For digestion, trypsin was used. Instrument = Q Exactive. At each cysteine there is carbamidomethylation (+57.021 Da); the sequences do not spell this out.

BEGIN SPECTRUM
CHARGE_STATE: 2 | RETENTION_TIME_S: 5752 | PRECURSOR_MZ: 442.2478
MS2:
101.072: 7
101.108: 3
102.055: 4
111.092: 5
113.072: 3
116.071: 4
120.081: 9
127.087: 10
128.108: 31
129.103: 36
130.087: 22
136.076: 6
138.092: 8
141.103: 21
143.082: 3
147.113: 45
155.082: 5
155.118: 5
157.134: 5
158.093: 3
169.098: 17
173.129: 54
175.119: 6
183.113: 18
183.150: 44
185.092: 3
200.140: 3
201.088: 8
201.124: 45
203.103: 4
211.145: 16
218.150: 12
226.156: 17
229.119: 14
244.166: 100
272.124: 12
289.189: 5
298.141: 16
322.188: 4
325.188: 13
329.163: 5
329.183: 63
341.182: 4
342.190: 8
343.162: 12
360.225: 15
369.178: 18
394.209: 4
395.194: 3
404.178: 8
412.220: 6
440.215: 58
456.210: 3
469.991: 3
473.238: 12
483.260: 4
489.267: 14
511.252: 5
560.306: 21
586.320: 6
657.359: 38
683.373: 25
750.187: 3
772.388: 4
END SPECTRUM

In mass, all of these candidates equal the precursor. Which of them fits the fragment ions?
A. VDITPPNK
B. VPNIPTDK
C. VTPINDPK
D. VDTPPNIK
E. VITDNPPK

Candidate C. How many b and y ions match? 1 for A, 1 for B, 7 for C, 1 for D and 2 for E.

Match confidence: almost certain
Fragment matches: {"101.108": "immonium K", "129.103": "y(1)-H2O", "130.087": "y(1)-NH3", "147.113": "y(1)", "173.129": "a(2)", "183.113": "b(2)-H2O", "201.124": "b(2)", "226.156": "y(2)-H2O", "244.166": "y(2)", "325.188": "int(PIN)", "341.182": "y(3)-H2O", "342.190": "y(6)++", "343.162": "int(IND)", "440.215": "int(PIND)", "456.210": "y(4)-NH3", "473.238": "y(4)", "586.320": "y(5)", "683.373": "y(6)"}
Probable second peptide in the scan: LDPAEAAAK [z=2] - y(2) 218.150, b(2) 229.119, y(3) 289.189, y(4) 360.225, y(5) 489.267, y(6) 560.306, y(7) 657.359, y(8) 772.388